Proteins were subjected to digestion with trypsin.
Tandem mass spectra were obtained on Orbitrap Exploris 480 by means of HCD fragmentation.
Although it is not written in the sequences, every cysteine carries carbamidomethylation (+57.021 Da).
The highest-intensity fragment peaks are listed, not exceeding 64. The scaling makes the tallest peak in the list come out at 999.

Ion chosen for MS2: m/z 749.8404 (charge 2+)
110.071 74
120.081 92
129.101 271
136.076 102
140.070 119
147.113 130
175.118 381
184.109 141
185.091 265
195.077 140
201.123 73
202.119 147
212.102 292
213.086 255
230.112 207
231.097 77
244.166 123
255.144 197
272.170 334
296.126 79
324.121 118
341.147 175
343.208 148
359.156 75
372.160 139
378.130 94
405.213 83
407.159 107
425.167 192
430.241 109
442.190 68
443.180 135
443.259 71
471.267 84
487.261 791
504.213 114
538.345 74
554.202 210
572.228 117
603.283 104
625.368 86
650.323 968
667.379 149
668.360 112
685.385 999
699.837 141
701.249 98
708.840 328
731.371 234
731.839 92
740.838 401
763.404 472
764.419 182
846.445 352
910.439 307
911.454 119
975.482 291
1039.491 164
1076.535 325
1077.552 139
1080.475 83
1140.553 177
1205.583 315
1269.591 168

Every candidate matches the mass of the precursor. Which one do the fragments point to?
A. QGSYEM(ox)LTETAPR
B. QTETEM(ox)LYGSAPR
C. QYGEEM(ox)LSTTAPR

Choice B (QTETEM(ox)LYGSAPR). Matched fragment ions of the b and y series: 3 for A, 13 for B and 3 for C.

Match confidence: almost certain, 99%
Assignments: 175.12: y1 | 272.17: y2 | 343.21: y3 | 430.24: y4 | 487.26: y5 | 650.32: y6 | 763.40: y7 | 910.44: y8 | 1039.49: y9 | 1140.55: y10 | 1269.59: y11 | 230.11: b2 | 359.16: b3 | 255.14: y2-NH3 | 846.45: y8-CH4SO | 975.48: y9-CH4SO | 1076.54: y10-CH4SO | 1205.58: y11-CH4SO | 212.10: b2-H2O | 213.09: b2-NH3 | 341.15: b3-H2O | 442.19: b4-H2O | 443.18: b4-NH3 | 572.23: b5-NH3 | 202.12: a2 | 740.84: precursor-H2O²⁺ | 231.10: int. TE | 378.13: int. TEM(ox) | 136.08: Y immonium